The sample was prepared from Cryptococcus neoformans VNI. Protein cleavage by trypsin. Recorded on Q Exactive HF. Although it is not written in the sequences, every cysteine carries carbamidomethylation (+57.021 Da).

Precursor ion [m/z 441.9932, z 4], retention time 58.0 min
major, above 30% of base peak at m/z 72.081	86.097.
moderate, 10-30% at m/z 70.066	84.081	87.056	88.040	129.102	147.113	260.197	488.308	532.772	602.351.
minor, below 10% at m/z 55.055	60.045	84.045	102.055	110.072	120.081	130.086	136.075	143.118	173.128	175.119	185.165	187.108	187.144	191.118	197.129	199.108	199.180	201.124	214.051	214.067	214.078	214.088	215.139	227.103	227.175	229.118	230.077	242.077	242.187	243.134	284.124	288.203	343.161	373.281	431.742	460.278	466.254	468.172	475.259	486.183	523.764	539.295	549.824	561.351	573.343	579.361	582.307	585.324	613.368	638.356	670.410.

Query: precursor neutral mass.
(m/z − 1.00728) × 4 = 1763.944 Da.

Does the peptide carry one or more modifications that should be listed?
No, there is none to report.

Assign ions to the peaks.
y(1) at 147.113, y(2) at 260.197, y(3) at 373.281, y(3)++ at 187.144, y(4) at 488.308, y(5) at 602.351, b(2) at 242.187, b(5) at 579.361, b(8)++ at 431.742, b(9)++ at 475.259, b(10)++ at 532.772, b(11)++ at 582.307, y(1)-H2O at 129.102, y(1)-NH3 at 130.086, y(5)-NH3 at 585.324, b(5)-H2O at 561.351, b(9)-H2O++ at 466.254, b(10)-H2O++ at 523.764, internal-SL-CO at 173.128, internal-PE-CO at 199.108, internal-LI-CO at 199.180, internal-SL at 201.124, internal-PE at 227.103, internal-LI at 227.175, internal-DL at 229.118, internal-ND at 230.077, internal-PEG at 284.124, internal-NDL at 343.161, internal-PEGSD at 486.183, S immonium at 60.045, P immonium at 70.066, V immonium at 72.081, E-H2O immonium at 84.045, K-NH3 immonium at 84.081, L/I immonium at 86.097, N immonium at 87.056, D immonium at 88.040, E immonium at 102.055, H immonium at 110.072

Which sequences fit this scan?
LKHSLPEGSDVNDLIK
Confidence: near certain, 99%

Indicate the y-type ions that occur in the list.
y1, y2, y3, y4 and y5.

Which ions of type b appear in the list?
b2, b5, b8, b9, b10 and b11.

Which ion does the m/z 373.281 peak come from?
The peak at m/z 373.281 comes from y(3), that is, the last 3 residues (LIK), charge 1+.